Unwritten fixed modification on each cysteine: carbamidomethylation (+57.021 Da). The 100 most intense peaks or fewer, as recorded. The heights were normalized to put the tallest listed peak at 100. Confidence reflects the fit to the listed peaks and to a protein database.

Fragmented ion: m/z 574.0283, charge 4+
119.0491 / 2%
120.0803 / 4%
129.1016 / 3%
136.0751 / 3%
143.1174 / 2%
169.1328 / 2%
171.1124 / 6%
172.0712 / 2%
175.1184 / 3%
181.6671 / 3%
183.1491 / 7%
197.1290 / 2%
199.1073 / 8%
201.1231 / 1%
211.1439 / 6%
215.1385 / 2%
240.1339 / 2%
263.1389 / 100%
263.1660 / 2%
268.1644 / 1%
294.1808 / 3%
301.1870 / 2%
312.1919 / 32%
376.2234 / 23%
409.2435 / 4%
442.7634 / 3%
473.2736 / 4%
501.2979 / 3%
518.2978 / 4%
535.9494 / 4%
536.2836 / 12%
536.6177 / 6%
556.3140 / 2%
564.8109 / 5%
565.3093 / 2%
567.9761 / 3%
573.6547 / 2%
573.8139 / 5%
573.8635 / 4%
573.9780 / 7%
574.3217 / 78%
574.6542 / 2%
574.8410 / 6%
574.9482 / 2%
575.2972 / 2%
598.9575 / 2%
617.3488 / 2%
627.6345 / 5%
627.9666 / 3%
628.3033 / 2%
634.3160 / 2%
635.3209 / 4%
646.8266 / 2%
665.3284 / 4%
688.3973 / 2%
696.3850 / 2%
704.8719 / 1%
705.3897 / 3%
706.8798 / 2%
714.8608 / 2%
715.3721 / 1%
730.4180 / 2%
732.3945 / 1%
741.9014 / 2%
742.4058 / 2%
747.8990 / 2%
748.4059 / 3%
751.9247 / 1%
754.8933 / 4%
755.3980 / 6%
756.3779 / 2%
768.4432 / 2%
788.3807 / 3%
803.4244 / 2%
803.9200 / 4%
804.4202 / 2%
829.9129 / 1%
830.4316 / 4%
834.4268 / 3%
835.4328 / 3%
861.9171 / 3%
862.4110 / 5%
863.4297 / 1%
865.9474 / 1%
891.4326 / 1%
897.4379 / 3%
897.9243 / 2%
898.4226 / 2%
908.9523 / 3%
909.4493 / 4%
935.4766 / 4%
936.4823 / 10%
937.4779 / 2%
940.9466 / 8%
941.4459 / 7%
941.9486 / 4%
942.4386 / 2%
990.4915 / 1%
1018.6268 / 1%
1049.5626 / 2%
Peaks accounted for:
301.1870 → y3 +GPK
501.2979 → y5 +TV
705.3897 → y7 +GF
834.4268 → y8 +E
665.3284 → y12 2+
714.8608 → y13 2+ +V
788.3807 → y14 2+ +M[+15.9949]
861.9171 → y15 2+ +F
897.4379 → y16 2+ +A
940.9466 → y17 2+ +S
627.6345 → y17 3+
129.1016 → y1-H2O
756.3779 → y14-CH4SO 2+
829.9129 → y15-CH4SO 2+
908.9523 → y17-CH4SO 2+
120.0803 → immonium F
627.9666 → y17 3+ isotope
628.3033 → y17 3+ 2nd isotope
862.4110 → y15 2+ isotope
909.4493 → y17-CH4SO 2+ isotope
941.4459 → y17 2+ isotope
941.9486 → y17 2+ 2nd isotope
Suggested sequence: GANGISAFM[+15.9949]VHKDDEGFTVGPK
Assignment confidence: 90%
Mods: oxidation on M9
Calculated monoisotopic mass: 2292.0845 Da
Precursor error: -0.2 ppm
Organism: Mycobacterium tuberculosis
Measured neutral mass: 2292.084 Da
Stretches of unproven order: G1-I5, H11-D14, G16-F17, T18-V19, G20-K22

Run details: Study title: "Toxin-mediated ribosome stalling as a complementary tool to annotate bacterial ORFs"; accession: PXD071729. Taxonomy: Mycobacterium tuberculosis H37Rv. Cleaved with trypsin. Mass spectrometer used: Orbitrap Eclipse.